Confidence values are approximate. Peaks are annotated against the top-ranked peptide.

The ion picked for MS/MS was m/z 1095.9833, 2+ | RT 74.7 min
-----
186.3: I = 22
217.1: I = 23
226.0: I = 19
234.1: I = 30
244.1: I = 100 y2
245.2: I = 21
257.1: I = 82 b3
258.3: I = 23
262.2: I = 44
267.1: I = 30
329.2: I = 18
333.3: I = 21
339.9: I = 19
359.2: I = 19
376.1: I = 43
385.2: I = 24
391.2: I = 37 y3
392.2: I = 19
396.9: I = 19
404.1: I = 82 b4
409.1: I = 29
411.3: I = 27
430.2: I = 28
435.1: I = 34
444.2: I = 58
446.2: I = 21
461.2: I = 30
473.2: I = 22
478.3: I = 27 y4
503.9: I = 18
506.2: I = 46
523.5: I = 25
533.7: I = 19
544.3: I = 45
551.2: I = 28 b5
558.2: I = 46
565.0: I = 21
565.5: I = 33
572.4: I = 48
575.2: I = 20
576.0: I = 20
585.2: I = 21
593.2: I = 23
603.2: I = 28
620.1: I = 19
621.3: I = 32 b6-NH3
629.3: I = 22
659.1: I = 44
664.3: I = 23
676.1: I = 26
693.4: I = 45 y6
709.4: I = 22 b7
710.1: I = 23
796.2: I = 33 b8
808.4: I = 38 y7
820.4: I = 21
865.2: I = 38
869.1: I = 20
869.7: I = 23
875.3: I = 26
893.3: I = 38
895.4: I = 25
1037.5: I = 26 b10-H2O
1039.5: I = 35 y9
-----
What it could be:
  AANFFSASC(cam)VPC(cam)ADQSSFPK - 0.99
Mods: carbamidomethylation on C9 and carbamidomethylation on C12; Chemical formula: C95H139N25O31S2; Calculated mass: 2189.9510 Da; Error: +0.5 ppm; Matched intensity: 29%; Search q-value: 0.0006; Neutral mass: 2189.952 Da; Cleavage: one end was not made by the enzyme; Order not fixed by the main ion series: A1-N3, S6-A7, C9-P11, C12-A13, Q15-S16, P19-K20

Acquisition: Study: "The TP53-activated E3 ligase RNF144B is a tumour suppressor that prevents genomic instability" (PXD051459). The sample material stems from Mus musculus. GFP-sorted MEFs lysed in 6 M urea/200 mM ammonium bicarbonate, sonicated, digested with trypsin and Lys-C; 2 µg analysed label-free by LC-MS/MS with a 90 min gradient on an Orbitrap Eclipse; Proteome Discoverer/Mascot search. Sample conditions: material: oncogene-expressing (E1A, HRas G12V) mouse embryonic fibroblasts; genotype: control shRNA (Renilla); medium: DMEM with 10% FBS. Cleavage enzyme: trypsin. Fragmentation was carried out by HCD, with Orbitrap Eclipse as the instrument. MS2 resolution: low (0.5 m/z tolerance).